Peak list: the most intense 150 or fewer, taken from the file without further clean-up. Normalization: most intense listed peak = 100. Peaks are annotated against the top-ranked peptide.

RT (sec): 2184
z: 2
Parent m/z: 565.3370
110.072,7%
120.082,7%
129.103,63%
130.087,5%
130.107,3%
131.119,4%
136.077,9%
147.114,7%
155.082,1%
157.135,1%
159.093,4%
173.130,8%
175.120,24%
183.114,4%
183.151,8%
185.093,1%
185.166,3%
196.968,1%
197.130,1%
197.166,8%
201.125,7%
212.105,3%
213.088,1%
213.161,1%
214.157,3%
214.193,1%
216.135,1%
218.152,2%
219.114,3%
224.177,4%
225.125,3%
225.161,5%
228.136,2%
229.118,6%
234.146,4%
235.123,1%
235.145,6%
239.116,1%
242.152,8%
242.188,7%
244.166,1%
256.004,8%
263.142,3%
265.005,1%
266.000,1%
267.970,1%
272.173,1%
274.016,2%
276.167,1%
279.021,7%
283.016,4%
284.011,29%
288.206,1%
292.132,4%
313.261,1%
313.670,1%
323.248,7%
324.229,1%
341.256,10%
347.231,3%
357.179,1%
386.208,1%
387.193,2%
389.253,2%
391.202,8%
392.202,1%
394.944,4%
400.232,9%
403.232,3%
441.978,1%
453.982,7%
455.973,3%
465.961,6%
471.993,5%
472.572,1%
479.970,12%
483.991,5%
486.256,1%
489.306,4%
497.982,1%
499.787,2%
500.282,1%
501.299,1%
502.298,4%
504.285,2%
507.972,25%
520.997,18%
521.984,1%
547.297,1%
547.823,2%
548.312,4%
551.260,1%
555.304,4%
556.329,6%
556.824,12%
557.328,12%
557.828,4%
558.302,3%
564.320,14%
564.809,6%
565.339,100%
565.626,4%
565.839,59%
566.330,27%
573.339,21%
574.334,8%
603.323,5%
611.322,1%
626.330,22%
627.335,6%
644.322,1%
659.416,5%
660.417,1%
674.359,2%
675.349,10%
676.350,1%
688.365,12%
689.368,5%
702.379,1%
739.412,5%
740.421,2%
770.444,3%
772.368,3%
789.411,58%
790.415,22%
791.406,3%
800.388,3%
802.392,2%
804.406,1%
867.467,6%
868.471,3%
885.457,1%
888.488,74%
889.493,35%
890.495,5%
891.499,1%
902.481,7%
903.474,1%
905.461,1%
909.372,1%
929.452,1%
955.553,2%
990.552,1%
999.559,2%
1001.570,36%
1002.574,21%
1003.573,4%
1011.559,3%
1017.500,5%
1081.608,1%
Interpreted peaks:
* 175.12 = y1+
* 214.19 = a2+
* 224.18 = b2-H2O+
* 225.16 = b2-NH3+
* 242.19 = b2+
* 313.26 = a3+
* 323.25 = b3-H2O+
* 324.23 = b3-NH3+
* 341.26 = b3+
* 386.21 = y3-NH3+
* 387.19 = internal-VTDA
* 403.23 = y3+
* 502.30 = y4+
* 556.33 = prec-H2O++
* 556.82 = prec-NH3++
* 557.33 = prec-NH3++ M+1
* 557.83 = prec-NH3++ M+2
* 565.34 = prec++
* 565.84 = prec++ M+1
* 573.34 = y5+
* 688.37 = y6+
* 689.37 = y6+ M+1
* 789.41 = y7+
* 790.42 = y7+ M+1
* 888.49 = y8+
* 889.49 = y8+ M+1
* 890.50 = y8+ M+2
* 891.50 = y8+ M+3
* 955.55 = b9+
* 1001.57 = y9+
* 1002.57 = y9+ M+1
* 1003.57 = y9+ M+2
Possible sequences:
1. KLVTDAVLDR (0.99)
Error: +8.1 ppm; Share of listed intensity explained: 49%; Protein match: Protocadherin gamma-B4 (PCDHGB4, Q9UN71); Location: 401-410; Observed mass: 1128.659 Da; Order not fixed by the main ion series: L8-D9

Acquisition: Sample origin: Homo sapiens. Fragmentation | HCD.